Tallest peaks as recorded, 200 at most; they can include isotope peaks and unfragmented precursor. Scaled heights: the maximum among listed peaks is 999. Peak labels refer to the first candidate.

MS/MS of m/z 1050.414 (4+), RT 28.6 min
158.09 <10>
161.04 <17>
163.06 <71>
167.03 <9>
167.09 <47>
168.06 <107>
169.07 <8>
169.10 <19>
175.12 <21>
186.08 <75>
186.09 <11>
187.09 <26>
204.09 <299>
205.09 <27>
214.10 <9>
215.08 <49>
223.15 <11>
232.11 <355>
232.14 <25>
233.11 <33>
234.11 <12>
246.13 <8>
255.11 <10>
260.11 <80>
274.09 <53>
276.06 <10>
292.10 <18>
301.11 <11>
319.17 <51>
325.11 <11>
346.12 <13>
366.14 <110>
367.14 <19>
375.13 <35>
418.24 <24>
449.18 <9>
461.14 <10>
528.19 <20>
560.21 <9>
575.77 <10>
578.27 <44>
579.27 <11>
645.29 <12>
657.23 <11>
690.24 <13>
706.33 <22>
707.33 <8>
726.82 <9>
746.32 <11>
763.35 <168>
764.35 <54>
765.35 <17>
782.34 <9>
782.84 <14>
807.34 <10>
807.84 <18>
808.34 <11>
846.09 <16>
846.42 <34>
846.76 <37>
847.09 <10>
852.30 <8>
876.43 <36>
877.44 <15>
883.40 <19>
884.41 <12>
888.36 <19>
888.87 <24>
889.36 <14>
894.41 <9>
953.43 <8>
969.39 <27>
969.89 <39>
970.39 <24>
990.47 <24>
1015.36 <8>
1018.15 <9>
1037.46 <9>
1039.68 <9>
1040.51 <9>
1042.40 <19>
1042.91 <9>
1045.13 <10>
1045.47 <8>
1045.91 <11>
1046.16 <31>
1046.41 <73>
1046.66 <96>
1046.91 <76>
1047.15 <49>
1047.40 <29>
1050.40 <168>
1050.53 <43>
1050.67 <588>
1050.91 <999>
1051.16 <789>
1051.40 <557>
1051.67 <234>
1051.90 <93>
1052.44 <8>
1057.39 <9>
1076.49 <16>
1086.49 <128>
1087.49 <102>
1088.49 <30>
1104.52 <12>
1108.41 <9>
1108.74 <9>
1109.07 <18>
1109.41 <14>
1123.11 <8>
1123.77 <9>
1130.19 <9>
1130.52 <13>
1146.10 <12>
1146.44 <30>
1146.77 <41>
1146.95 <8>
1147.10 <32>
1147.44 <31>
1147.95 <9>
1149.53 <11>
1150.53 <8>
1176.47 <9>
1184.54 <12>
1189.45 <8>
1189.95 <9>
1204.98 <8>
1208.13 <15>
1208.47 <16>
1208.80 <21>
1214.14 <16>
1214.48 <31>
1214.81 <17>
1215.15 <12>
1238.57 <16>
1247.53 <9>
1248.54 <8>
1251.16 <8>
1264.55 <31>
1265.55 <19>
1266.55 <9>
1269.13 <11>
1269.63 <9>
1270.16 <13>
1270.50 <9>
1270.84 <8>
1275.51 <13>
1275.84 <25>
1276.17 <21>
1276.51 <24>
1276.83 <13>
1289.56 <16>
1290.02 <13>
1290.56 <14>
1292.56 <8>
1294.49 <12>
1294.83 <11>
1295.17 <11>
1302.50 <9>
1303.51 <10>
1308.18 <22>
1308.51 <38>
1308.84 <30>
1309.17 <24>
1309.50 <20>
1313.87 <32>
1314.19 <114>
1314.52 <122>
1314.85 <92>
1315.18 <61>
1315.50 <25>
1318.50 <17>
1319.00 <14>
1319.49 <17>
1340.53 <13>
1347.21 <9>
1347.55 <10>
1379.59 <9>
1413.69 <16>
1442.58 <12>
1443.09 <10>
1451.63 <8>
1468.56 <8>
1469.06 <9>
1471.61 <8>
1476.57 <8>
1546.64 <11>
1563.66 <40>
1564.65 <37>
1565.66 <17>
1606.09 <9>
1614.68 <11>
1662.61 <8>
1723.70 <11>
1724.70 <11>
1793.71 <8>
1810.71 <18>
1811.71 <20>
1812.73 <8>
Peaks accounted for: 175.12 y(1), 232.14 y(2), 319.17 y(3), 418.24 y(4), 578.27 y(5), 706.33 y(6), 763.35 y(7), 876.43 y(8), 990.47 y(9), 1104.52 y(10), 1264.55 y(11), 1379.59 y(12), 1563.66 y(14), 782.34 y(14)^2, 1723.70 y(15), 1810.71 y(16), 1275.51 y(33)^3, 260.11 b(2), 375.13 b(3), 560.21 b(5), 1318.50 b(22)^2, 1108.41 b(28)^3, 1146.10 b(29)^3, 158.09 y(1)-17, 746.32 y(7)-17, 1546.64 y(14)-17, 1793.71 y(16)-17, 232.11 a(2), 1045.91 precursor-18^4, 1046.16 precursor-17^4, 186.09 internal GQ, 276.06 internal DC[Carbamidomethyl], 301.11 internal DGQ, 346.12 internal GQC[Carbamidomethyl], 461.14 internal DGQC[Carbamidomethyl], 233.11 a(2) iso1, 579.27 y(5) iso1, 707.33 y(6) iso1, 764.35 y(7) iso1, 765.35 y(7) iso2, 782.84 y(14)^2 iso1, 877.44 y(8) iso1, 1046.41 precursor-17^4 iso1, 1046.66 precursor-17^4 iso2, 1046.91 precursor-17^4 iso3, 1108.74 b(28)^3 iso1, 1109.07 b(28)^3 iso2, 1109.41 b(28)^3 iso3, 1146.44 b(29)^3 iso1, 1146.77 b(29)^3 iso2, 1147.10 b(29)^3 iso3, 1265.55 y(11) iso1, 1266.55 y(11) iso2, 1275.84 y(33)^3 iso1, 1276.17 y(33)^3 iso2, 1276.51 y(33)^3 iso3, 1319.00 b(22)^2 iso1, 1564.65 y(14) iso1, 1565.66 y(14) iso2, 1724.70 y(15) iso1, 1811.71 y(16) iso1, 1812.73 y(16) iso2
Match: C[Carbamidomethyl]VDGQC[Carbamidomethyl]IC[Carbamidomethyl]H[Carbamidomethyl]EGFTGLDC[Carbamidomethyl]GQHSC[Carbamidomethyl]PSDC[Carbamidomethyl]NNLGQC[Carbamidomethyl]VSGR
Probability: 15%
Next best: C[Carbamidomethyl]VDGQC[Carbamidomethyl]IC[Carbamidomethyl]HEGFTGLDC[Carbamidomethyl]GQH[Carbamidomethyl]SC[Carbamidomethyl]PSDC[Carbamidomethyl]NNLGQC[Carbamidomethyl]VSGR (15%); C[Carbamidomethyl]VDGQC[Carbamidomethyl]IC[Carbamidomethyl]HE[Carbamidomethyl]GFTGLDC[Carbamidomethyl]GQHSC[Carbamidomethyl]PSDC[Carbamidomethyl]NNLGQC[Carbamidomethyl]VSGR (5%); other (65%)
The peaks do not settle the modification site.
Observed mass: 4197.627 Da

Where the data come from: Digest: trypsin. Fragmentation technique: HCD.